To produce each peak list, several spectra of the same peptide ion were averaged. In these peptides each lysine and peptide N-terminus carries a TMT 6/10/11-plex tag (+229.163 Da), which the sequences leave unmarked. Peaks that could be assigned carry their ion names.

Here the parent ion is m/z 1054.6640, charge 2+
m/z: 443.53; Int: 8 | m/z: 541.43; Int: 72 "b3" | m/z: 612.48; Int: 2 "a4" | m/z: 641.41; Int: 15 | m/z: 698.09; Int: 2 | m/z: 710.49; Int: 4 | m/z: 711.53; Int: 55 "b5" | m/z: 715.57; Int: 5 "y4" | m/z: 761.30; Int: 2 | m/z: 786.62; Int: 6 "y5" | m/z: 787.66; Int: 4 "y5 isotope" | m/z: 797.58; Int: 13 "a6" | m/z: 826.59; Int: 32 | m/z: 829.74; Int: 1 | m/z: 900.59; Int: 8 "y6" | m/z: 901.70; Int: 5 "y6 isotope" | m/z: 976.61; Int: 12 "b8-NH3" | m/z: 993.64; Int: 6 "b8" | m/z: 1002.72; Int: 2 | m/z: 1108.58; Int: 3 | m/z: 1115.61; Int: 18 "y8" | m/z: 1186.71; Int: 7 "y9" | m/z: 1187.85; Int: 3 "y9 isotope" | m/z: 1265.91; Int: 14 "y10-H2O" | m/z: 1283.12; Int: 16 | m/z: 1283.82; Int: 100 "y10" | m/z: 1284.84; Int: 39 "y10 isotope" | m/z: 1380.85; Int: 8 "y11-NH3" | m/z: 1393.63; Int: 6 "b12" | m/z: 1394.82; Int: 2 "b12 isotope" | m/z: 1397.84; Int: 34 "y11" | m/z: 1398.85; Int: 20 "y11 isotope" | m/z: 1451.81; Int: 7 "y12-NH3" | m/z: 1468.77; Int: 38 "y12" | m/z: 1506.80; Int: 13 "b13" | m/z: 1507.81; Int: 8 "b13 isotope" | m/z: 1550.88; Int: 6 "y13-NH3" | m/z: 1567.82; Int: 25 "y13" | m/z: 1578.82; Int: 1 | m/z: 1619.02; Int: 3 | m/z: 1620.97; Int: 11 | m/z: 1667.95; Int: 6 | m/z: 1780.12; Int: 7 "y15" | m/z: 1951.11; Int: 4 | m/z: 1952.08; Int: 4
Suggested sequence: VLVVANPANTNALILK (secure, 99%)
Chemical formula: C91[13C]8H172N22[15N]2O25
Theoretical neutral mass: 2107.3135 Da
Intensity explained: 82%
Protein: Malate dehydrogenase, cytoplasmic (Q08062)
Order not shown by the fragments: L2-V3, N9-T10, I14-K16

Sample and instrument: Sample: Zea mays. The peptide ions were fragmented by CID. Fragment m/z values are accurate only to about 0.5.